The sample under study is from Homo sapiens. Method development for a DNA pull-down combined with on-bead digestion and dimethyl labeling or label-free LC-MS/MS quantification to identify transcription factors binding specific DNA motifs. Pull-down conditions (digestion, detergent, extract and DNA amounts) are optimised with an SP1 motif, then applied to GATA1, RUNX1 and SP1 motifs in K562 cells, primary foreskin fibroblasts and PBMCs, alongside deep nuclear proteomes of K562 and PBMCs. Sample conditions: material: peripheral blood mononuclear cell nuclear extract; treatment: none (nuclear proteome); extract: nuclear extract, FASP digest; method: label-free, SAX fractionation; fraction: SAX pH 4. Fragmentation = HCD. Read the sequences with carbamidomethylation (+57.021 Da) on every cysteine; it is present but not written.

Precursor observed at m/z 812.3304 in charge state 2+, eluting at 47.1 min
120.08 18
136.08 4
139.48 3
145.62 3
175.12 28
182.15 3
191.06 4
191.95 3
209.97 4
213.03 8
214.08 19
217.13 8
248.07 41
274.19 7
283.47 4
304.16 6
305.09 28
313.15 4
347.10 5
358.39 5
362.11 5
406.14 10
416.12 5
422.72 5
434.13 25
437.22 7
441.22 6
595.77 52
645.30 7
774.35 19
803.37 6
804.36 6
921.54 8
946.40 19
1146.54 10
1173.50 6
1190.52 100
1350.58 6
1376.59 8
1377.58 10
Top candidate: SCGEPFGDEGFHER (99%)
Modified residues: only the fixed ones | Calculated monoisotopic mass: 1622.6420 Da
Ions assigned:
- y1, 175.12
- y2, 304.16
- y3, 441.22
- y6, 774.35
- y8, 946.40
- y10, 1190.52
- y10++, 595.77
- y12, 1376.59
- b2, 248.07
- b3, 305.09
- b4, 434.13
- y10-NH3, 1173.50
- b4-H2O, 416.12
- a4, 406.14
- internal CGE, 347.10
- Imm-F, 120.08
- y12 isotope, 1377.58